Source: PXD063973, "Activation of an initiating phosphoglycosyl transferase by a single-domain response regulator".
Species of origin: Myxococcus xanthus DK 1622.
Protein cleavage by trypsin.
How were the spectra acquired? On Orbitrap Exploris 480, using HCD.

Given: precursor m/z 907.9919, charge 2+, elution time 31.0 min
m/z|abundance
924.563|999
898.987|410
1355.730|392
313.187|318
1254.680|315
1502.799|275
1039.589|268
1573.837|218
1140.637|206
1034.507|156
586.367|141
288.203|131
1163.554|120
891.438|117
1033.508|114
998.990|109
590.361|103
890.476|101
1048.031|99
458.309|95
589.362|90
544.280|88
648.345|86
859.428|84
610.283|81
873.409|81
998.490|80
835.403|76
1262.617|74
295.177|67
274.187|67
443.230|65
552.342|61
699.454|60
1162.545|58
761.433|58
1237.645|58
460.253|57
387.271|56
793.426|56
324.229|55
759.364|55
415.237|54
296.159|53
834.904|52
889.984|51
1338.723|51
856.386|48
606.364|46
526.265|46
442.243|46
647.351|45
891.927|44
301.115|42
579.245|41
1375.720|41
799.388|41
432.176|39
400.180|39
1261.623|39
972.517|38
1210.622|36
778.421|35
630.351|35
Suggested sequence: QLAFTNTDPQIQALVR, 0.99
Calculated mass: 1813.9686 Da
Precursor error: +0.3 ppm
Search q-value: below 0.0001
Protein: PBS lyase HEAT-like repeat protein (MXAN_1397, Q1DCG9)
Residues: 276-291
Taxon: Myxococcus xanthus
Measured neutral mass: 1813.969 Da
Stretches of unproven order: Q1-L2, P9-Q10, V15-R16
Assignments:
- y2, 274.19
- b3-H2O, 295.18
- b3-NH3, 296.16
- b3, 313.19
- y3, 387.27
- int TNTD, 432.18
- b4-H2O, 442.24
- b4-NH3, 443.23
- y4, 458.31
- b4, 460.25
- b5-NH3, 544.28
- y5, 586.37
- y6, 699.45
- b7-NH3, 759.36
- y14-H2O^2, 778.42
- b8-H2O, 873.41
- prec-H2O^2, 898.99
- y8, 924.56
- y9, 1039.59
- y10, 1140.64
- y11-NH3, 1237.65
- y11, 1254.68
- y12, 1355.73
- y13, 1502.80
- y14, 1573.84
Further peaks fit a co-eluting peptide: VEPLLVEPYALGNDQR/2 at m/z 906.98, with b5 552.34, y9 1033.51, y10 1162.55, y11 1261.62